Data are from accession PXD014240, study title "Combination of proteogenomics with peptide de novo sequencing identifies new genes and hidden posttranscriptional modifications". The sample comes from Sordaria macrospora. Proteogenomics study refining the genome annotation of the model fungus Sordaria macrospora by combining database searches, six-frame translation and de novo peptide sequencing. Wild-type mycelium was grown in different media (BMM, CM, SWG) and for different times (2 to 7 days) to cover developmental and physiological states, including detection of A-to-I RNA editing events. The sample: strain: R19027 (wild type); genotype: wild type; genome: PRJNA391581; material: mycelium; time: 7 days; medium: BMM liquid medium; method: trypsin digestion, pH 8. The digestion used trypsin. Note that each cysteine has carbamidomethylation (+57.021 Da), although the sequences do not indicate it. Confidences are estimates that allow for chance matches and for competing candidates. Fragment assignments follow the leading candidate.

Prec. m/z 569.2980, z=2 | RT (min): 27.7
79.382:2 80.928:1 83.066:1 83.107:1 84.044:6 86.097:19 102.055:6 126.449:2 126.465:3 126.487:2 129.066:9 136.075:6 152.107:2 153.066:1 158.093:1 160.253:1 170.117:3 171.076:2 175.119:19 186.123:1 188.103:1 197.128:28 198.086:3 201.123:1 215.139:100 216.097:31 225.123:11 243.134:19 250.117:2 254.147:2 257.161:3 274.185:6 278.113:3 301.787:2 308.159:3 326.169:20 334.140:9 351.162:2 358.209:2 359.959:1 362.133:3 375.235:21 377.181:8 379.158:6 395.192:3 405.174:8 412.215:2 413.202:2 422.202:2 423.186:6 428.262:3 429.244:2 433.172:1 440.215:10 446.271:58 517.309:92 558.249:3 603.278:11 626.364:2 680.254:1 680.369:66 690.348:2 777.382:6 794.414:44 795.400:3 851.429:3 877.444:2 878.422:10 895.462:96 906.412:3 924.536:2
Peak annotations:
m/z 175.119: y1 +R
m/z 274.185: y2 +V
m/z 375.235: y3 +T
m/z 446.271: y4 +A
m/z 517.309: y5 +A
m/z 680.369: y6 +Y
m/z 794.414: y7 +N
m/z 895.462: y8 +T
m/z 243.134: b2 +EI
m/z 158.093: y1-NH3
m/z 257.161: y2-NH3
m/z 358.209: y3-NH3
m/z 428.262: y4-H2O
m/z 429.244: y4-NH3
m/z 777.382: y7-NH3
m/z 877.444: y8-H2O
m/z 225.123: b2-H2O
m/z 326.169: b3-H2O
m/z 440.215: b4-H2O
m/z 603.278: b5-H2O
m/z 102.055: a1
m/z 215.139: a2
m/z 188.103: int TN-CO
m/z 198.086: int TN-H2O
m/z 201.123: int TV
m/z 216.097: int TN
m/z 250.117: int NY-CO
m/z 278.113: int NY
m/z 379.158: int TNY
m/z 84.044: imm(E-H2O)
m/z 86.097: imm(L/I)
m/z 136.075: imm(Y)
Best match: EITNYAATVR [99%]
Mods: none; Molecular formula: C49H80N14O17; Matched intensity: 83%; Backbone bonds with an ion: 8 of 9; Protein match: Methyltransferase (SMACR_09744, A0A8S8ZB57); Precursor neutral mass: 1136.581 Da